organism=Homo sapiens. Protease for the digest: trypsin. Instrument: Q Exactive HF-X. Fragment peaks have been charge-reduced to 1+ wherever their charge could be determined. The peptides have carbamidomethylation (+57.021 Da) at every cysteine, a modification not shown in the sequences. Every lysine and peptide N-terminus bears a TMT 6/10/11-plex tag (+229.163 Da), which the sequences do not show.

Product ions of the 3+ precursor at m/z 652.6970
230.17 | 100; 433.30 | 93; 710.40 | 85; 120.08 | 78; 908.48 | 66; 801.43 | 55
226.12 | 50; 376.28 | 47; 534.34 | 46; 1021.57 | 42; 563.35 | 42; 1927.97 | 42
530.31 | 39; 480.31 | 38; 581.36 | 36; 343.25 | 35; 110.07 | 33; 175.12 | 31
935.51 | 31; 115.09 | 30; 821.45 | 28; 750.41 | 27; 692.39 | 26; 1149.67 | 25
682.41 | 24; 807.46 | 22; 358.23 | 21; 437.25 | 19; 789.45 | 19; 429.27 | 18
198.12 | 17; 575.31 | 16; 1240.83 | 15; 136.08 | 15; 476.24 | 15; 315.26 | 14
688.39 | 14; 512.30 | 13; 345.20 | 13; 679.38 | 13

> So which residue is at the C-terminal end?
Arginine, symbol R.

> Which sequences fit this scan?
IHTEPQLSAALEYVR (secure)

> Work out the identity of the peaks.
y1 (175.12), y3 (437.25), y5 (679.38), y6 (750.41), y7 (821.45), y8 (908.48), y9 (1021.57), b1 (343.25), b2 (480.31), b3 (581.36), b4 (710.40), b5 (807.46), b6 (935.51), b3-H2O (563.35), b4-H2O (692.39), b5-H2O (789.45), a1 (315.26), a4 (682.41), internal PQ-CO (198.12), internal PQ (226.12), imm(H) (110.07), imm(Y) (136.08), whole tag (230.17)

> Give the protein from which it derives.
Glutamine--tRNA ligase (QARS1, P47897), residues 81 to 95.

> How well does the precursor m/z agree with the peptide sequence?
We calculate m/z 652.6966, so the error is +0.6 ppm.

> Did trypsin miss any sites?
No missed cleavages.

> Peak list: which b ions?
b1, b2, b3, b4, b5 and b6.